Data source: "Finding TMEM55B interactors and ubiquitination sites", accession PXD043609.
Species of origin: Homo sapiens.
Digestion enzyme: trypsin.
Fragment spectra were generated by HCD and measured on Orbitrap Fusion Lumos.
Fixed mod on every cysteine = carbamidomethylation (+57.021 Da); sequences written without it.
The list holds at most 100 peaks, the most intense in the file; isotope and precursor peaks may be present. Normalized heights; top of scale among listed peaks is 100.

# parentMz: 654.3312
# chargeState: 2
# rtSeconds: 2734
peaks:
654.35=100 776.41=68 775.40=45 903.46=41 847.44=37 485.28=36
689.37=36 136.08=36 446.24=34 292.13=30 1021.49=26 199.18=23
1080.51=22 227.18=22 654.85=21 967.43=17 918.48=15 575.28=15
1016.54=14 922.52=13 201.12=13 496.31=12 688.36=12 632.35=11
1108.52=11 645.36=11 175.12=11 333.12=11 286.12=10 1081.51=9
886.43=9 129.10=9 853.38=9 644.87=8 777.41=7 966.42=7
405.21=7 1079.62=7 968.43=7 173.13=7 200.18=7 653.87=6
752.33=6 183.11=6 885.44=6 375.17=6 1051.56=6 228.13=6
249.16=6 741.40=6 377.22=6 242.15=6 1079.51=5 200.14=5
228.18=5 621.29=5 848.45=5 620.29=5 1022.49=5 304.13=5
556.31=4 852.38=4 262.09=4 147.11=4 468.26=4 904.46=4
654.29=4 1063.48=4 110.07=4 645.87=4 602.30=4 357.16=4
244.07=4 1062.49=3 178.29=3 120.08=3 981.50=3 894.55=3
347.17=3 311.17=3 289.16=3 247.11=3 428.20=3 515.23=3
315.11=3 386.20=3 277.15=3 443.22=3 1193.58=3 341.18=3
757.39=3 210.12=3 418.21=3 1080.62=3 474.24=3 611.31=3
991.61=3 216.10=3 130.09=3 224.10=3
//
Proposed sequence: GAYLQSLEPSSR (prob. 99%)
Modifications: none; Chemical formula: C56H90N16O20; Calculated monoisotopic mass: 1306.6517 Da; Precursor mass error: -3.0 ppm; Share of listed intensity explained: 26%; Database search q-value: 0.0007; Stretches of unproven order: G1-Y3, P9-S11
Peaks accounted for: 175.12 (y1), 446.24 (y4), 575.28 (y5), 688.36 (y6), 775.40 (y7), 903.46 (y8), 1016.54 (y9), 292.13 (b3), 405.21 (b4), 757.39 (y7-H2O), 885.44 (y8-H2O), 886.43 (y8-NH3), 443.22 (y8-H2O 2+), 602.30 (b6-H2O), 377.22 (a4), 136.08 (imm Y), 904.46 (y8 M+1)